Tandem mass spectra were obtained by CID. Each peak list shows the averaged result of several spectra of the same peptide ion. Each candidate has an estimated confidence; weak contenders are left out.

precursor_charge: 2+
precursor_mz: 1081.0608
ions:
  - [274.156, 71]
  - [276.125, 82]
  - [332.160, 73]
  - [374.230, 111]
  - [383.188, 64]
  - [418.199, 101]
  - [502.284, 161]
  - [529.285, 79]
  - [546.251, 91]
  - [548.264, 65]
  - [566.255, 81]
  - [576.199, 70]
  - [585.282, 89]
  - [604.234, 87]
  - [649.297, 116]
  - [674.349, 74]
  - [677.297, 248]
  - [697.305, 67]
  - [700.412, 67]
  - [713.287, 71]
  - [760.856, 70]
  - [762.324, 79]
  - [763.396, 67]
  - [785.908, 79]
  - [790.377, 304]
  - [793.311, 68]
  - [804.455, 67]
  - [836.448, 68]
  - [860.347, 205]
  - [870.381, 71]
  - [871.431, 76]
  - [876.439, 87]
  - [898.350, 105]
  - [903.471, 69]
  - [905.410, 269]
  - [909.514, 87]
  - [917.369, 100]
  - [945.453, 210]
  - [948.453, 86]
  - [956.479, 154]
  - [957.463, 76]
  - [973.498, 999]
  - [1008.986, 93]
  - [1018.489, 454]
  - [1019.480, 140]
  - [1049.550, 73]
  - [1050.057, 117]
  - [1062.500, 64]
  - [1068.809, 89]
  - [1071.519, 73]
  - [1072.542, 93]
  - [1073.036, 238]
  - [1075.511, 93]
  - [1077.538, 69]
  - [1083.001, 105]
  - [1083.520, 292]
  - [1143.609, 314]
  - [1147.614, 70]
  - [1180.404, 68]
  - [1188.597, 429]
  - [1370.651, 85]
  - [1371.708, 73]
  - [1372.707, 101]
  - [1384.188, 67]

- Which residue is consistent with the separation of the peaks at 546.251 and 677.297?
  Delta = 131.046; match: methionine (M) (residue mass 131.040).

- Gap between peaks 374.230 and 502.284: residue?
  Measured gap 128.054 versus residue mass 128.059: a match to glutamine (Q).

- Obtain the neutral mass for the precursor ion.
  Neutral mass: 2160.107 Da; formula: (m/z − 1.00728) × 2.

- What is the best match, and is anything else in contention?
  GAFAAQMIDLGLPQM(+15.99)VQNLK [99%]

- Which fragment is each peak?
  276.125 (b3+) | 374.230 (y3+) | 418.199 (b5+) | 502.284 (y4+) | 546.251 (b6+) | 649.297 (a7+) | 677.297 (b7+) | 790.377 (b8+) | 876.439 (y7+) | 905.410 (b9+) | 956.479 (y8-NH3+) | 973.498 (y8+) | 1018.489 (b10+) | 1019.480 (b10+ isotope) | 1072.542 (parent-NH3++) | 1075.511 (b11+) | 1143.609 (y10+) | 1188.597 (b12+) | 1371.708 (y12+) | 1372.707 (y12+ isotope)

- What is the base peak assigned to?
  That peak, m/z 973.498, is y8+: the last 8 residues (PQMVQNLK), charge 1+.

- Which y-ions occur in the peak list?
  y3, y4, y7, y8, y10 and y12.

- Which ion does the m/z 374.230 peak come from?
  You are looking at y3+ at m/z 374.230, which corresponds to the last 3 residues (NLK), charge 1+.